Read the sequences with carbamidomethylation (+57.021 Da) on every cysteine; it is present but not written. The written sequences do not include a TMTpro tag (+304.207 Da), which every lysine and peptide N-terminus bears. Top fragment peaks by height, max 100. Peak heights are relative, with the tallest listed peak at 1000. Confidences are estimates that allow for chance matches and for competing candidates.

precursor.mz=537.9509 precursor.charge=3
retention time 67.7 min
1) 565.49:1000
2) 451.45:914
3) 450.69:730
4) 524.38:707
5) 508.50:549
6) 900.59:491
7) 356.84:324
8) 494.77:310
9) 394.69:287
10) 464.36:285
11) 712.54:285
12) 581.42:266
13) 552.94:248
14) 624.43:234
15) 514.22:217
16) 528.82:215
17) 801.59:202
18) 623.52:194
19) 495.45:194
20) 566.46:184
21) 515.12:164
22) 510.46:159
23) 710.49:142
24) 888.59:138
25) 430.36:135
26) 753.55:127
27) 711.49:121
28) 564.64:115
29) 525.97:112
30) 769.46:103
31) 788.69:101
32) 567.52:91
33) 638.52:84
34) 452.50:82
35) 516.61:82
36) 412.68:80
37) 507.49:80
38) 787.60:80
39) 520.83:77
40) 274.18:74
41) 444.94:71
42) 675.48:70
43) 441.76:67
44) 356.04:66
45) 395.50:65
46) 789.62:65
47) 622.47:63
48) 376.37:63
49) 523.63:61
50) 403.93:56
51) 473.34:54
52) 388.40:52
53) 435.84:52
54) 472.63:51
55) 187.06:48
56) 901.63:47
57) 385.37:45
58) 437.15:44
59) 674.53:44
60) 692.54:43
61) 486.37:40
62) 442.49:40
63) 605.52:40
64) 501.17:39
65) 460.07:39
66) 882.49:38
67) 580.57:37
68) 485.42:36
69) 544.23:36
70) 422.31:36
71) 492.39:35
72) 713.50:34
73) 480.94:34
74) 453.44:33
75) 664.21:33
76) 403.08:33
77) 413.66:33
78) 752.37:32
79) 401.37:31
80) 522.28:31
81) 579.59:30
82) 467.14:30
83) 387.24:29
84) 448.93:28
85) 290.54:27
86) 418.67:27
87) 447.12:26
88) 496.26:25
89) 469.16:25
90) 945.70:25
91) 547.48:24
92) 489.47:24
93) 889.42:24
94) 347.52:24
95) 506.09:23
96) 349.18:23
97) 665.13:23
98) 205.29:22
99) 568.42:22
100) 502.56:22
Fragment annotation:
ion	m/z
y1	451.45
y2	508.50
y3	565.49
y4	712.54
y4(2+)	356.84
y5(2+)	422.31
b2	507.49
b3	622.47
b4	769.46
b5	900.59
b5(2+)	450.69
b6(2+)	524.38
b7(2+)	552.94
b8(2+)	581.42
y3-H2O	547.48
y1+i	452.50
y3+i	566.46
y4+i	713.50
b5+i	901.63
Match: TTDM[Oxidation]MFGGK
P(correct): 70%
Runners-up: TTDMM[Oxidation]FGGK [30%]
Protein: Adenosylhomocysteinase 3 (AHCYL2, Q96HN2) | Taxon: Homo sapiens

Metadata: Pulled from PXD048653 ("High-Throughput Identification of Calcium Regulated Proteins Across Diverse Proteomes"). The sample comes from Homo sapiens. The sample: strain: HEK293T; material: cell lysate, soluble fraction after heating; treatment: thermal gradient 42-62 °C (PISA). The enzyme used for digestion was trypsin. For these measurements the instrument was Orbitrap Eclipse and fragmentation was done by CID. Fragment masses are of low resolution, good to about 0.5 m/z.